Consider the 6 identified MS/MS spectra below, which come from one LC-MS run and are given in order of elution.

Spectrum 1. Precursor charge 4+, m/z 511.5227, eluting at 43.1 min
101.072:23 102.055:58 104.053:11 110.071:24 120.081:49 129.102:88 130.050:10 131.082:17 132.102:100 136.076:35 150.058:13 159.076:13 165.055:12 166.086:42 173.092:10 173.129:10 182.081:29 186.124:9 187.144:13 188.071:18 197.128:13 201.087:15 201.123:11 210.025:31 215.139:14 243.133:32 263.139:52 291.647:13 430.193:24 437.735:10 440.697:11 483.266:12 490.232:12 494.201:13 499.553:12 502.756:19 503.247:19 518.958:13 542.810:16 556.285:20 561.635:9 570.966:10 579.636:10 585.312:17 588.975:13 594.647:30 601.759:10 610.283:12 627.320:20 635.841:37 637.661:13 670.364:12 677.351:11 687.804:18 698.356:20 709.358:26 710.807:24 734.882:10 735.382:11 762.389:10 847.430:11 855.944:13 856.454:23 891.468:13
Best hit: QREAAAATQKRQELEAEL picked at isotope +1 (confidence 0.90)
Labelled peaks:
- y1, 132.102
- b5, 556.285
- b6, 627.320
- b7, 698.356
- b12(2+), 670.364
- b13(2+), 734.882
- b15(2+), 855.944
- b15(3+), 570.966
- b16(2+), 891.468
- b16(3+), 594.647
- b17(3+), 637.661
- y2-18, 243.133
- y13-17(2+), 735.382
- b15-17(2+), 847.430
- a1, 101.072
- E immonium, 102.055
- b15(2+) M+1, 856.454

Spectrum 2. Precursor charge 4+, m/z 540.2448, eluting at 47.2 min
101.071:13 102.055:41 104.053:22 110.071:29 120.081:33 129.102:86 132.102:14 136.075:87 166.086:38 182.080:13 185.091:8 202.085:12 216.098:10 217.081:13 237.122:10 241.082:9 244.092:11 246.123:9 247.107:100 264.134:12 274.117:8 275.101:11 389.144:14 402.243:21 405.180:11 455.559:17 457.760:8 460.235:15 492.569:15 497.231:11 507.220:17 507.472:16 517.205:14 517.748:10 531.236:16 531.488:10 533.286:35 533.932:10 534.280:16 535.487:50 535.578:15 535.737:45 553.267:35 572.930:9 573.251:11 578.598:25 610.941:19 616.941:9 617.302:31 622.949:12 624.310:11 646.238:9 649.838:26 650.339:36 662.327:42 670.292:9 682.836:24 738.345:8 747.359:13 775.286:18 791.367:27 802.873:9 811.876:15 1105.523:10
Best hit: QYNEEEMKADKEEMNRL picked at isotope +1 (confidence 0.99)
Labelled peaks:
- y1, 132.102
- y3, 402.243
- y4, 533.286
- y5, 662.327
- y6, 791.367
- y7(2+), 460.235
- y8(2+), 517.748
- y9, 1105.523
- y9(2+), 553.267
- y11(2+), 682.836
- y11(3+), 455.559
- y12(2+), 747.359
- y13(2+), 811.876
- y12-18(2+), 738.345
- y13-18(2+), 802.873
- b2-18, 274.117
- b2-17, 275.101
- b3-17, 389.144
- b4-18, 517.205
- b5-18, 646.238
- b6-18, 775.286
- a1, 101.071
- a2, 264.134
- parent-18(4+), 535.487
- parent-17(4+), 535.737
- int(NE-28), 216.098
- int(NE), 244.092
- int(EMNR), 531.236
- E immonium, 102.055
- M immonium, 104.053
- Y immonium, 136.075

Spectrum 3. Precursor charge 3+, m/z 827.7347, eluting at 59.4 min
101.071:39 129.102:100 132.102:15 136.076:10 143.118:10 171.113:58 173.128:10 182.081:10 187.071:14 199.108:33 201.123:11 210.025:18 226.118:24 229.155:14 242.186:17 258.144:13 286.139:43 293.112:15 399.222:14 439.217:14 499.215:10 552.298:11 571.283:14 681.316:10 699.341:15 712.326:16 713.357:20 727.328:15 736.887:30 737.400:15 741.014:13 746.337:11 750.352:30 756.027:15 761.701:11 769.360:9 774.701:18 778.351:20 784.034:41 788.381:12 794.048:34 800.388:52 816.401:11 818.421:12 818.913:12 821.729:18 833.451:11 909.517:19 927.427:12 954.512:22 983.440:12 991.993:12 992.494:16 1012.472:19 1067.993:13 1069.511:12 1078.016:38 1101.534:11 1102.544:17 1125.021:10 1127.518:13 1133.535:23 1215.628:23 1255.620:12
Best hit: TPQGDSDN[Deamidated]GKENQTVHKNLDGLL (confidence 0.85) or anything else (confidence 0.15)
Labelled peaks:
- y1, 132.102
- y8, 909.517
- y15(2+), 833.451
- y18(2+), 991.993
- y20(2+), 1078.016
- y21(3+), 761.701
- y22(3+), 794.048
- b2, 199.108
- b5, 499.215
- y4-18, 399.222
- y20-17(2+), 1069.511
- y21-17(2+), 1133.535
- a2, 171.113
- parent-18(3+), 821.729
- int(LDG), 286.139
- Q immonium, 101.071
- y18(2+) M+1, 992.494

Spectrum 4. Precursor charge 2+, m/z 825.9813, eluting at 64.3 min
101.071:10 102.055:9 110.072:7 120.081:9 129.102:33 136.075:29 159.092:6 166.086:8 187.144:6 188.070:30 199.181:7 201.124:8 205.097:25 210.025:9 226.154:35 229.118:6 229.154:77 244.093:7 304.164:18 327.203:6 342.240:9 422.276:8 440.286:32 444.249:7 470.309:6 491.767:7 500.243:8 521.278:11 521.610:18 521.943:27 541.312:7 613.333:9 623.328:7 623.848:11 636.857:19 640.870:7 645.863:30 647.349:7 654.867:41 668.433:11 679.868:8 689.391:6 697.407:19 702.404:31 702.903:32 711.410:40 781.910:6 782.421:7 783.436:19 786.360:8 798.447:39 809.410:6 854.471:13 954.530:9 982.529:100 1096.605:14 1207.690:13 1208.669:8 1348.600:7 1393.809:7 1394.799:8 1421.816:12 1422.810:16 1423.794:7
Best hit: LLSRSPEAQPKTLPL picked at isotope +1 (confidence 0.99)
Labelled peaks:
- y2, 229.154
- y3, 342.240
- y6, 668.433
- y13, 1423.794
- b4, 470.309
- b7, 783.436
- b8, 854.471
- b9, 982.529
- b9(2+), 491.767
- b11, 1207.690
- b12(2+), 654.867
- b13, 1421.816
- b13(2+), 711.410
- b12-18(2+), 645.863
- b13-18(2+), 702.404
- b13-17(2+), 702.903
- a2, 199.181
- a9, 954.530
- a13, 1393.809
- int(LS), 201.124
- int(PK), 226.154
- int(PKT), 327.203
- int(PKTL), 440.286
- Q immonium, 101.071
- E immonium, 102.055
- b13 M+1, 1422.810

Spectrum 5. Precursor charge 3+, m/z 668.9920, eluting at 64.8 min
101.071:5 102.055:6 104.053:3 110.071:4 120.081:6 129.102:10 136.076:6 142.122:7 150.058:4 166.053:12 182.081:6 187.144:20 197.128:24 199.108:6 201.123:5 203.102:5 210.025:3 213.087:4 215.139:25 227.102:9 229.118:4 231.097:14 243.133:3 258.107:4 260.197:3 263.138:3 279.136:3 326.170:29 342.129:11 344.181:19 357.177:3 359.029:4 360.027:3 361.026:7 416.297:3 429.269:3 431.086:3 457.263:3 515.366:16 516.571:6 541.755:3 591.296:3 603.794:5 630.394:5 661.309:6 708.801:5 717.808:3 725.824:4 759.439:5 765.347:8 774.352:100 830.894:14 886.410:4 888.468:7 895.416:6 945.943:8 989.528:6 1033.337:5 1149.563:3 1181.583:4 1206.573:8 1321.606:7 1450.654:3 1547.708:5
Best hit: ITELPEDGC[Carbamidomethyl]TEEDVRKL picked at isotope +1 (confidence 0.99)
Labelled peaks:
- y2, 260.197
- y3, 416.297
- y4, 515.366
- y5, 630.394
- y6, 759.439
- y7, 888.468
- y8, 989.528
- y9, 1149.563
- y10, 1206.573
- y10(2+), 603.794
- y11, 1321.606
- y11(2+), 661.309
- y12, 1450.654
- y12(2+), 725.824
- y13, 1547.708
- y13(2+), 774.352
- y14(2+), 830.894
- y15(2+), 895.416
- y16(2+), 945.943
- b2, 215.139
- b3, 344.181
- b4, 457.263
- y13-18(2+), 765.347
- y15-18(2+), 886.410
- b2-18, 197.128
- b3-18, 326.170
- a2, 187.144
- a4, 429.269
- int(PE-28), 199.108
- int(TE-28), 203.102
- int(TE-18), 213.087
- int(PE), 227.102
- int(TE), 231.097
- int(EL), 243.133
- int(PED), 342.129
- E immonium, 102.055

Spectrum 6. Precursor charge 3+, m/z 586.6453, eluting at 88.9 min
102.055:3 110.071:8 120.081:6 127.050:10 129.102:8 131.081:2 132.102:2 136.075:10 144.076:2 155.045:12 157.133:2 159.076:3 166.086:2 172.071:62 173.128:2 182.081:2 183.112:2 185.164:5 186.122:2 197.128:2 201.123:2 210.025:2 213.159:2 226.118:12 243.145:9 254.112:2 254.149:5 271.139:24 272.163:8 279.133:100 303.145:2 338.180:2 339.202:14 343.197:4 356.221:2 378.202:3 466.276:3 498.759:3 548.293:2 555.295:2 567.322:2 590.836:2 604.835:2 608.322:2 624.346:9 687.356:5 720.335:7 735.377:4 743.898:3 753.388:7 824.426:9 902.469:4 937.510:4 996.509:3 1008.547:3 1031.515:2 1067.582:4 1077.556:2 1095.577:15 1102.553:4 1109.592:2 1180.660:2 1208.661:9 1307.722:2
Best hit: GNVISALAEGTKTHVPY picked at isotope +1 (confidence 0.99)
Labelled peaks:
- y1, 182.081
- y2, 279.133
- y3, 378.202
- y8, 902.469
- y9, 1031.515
- y10, 1102.553
- y11(2+), 608.322
- y13(2+), 687.356
- y14(2+), 743.898
- b2, 172.071
- b3, 271.139
- b2-17, 155.045
- b3-17, 254.112
- a2, 144.076
- a3, 243.145
- int(SA-28), 131.081
- int(SA), 159.076
- int(IS-28), 173.128
- int(IS-18), 183.112
- int(VI-28), 185.164
- int(VP), 197.128
- int(IS), 201.123
- int(VI), 213.159
- int(ISA-18), 254.149
- int(ISA), 272.163
- int(THV), 338.180
- int(SALA), 343.197
- int(KTHV), 466.276
- E immonium, 102.055
- H immonium, 110.071
- Y immonium, 136.075

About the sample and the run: Organism(s): Homo sapiens. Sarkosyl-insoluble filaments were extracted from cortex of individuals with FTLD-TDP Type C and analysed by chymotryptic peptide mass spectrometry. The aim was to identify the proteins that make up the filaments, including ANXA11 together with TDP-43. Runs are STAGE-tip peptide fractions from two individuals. The sample: material: prefrontal cortex, sarkosyl-insoluble filament extract; clinical group: FTLD-TDP type C; extract: sarkosyl-insoluble, chymotrypsin digest; fraction: 1. The protease used was chymotrypsin. For these measurements the instrument was Q Exactive Plus and fragmentation was done by HCD.